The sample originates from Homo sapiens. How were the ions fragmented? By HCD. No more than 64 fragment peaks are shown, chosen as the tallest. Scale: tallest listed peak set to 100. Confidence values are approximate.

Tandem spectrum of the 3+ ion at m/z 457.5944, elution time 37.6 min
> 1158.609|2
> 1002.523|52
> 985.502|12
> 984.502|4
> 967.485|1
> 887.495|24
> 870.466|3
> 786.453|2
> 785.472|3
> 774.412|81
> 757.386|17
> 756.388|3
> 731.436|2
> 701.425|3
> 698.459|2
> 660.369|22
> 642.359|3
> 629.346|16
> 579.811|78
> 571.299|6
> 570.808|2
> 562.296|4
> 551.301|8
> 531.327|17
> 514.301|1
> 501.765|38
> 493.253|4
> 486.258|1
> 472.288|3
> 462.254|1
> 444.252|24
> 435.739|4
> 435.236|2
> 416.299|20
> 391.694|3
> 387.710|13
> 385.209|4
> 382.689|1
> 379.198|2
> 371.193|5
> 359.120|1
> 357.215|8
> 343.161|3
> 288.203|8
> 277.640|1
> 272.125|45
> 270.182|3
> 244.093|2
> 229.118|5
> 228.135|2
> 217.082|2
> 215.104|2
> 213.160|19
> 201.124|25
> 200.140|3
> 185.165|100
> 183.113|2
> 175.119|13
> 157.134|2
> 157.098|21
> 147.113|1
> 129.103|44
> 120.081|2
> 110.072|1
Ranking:
#1 LVGVDINEDKLR (99%)
Elemental formula: C59H103N17O20
Calculated monoisotopic mass: 1369.7565 Da
Precursor error: +3.5 ppm
Share of listed intensity explained: 94%
Cleavages seen: 11 of 11
Identified fragments: 129.103 is int(VG-CO) | 157.098 is int(VG) | 175.119 is y1 | 185.165 is a2 | 200.140 is y3-NH3 2+ | 201.124 is int(DI-CO) | 213.160 is b2 | 215.104 is int(VD) | 228.135 is int(IN) | 229.118 is int(DI) | 244.093 is int(NE) | 270.182 is b3 | 272.125 is int(GVD) | 288.203 is y2 | 343.161 is int(DIN) | 357.215 is int(DKL) | 359.120 is int(NED) | 371.193 is int(VGVD) | 379.198 is y6-NH3 2+ | 385.209 is int(GVDI) | 387.710 is y6 2+ | 416.299 is y3 | 435.739 is y7-NH3 2+ | 444.252 is y7 2+ | 486.258 is int(EDKL) | 493.253 is y8-NH3 2+ | 501.765 is y8 2+ | 514.301 is y4-NH3 | 531.327 is y4 | 551.301 is y9 2+ | 570.808 is y10-H2O 2+ | 571.299 is y10-NH3 2+ | 579.811 is y10 2+ | 629.346 is y11 2+ | 642.359 is y5-H2O | 660.369 is y5 | 757.386 is y6-NH3 | 774.412 is y6 | 870.466 is y7-NH3 | 887.495 is y7 | 985.502 is y8-NH3 | 1002.523 is y8 | 1158.609 is y10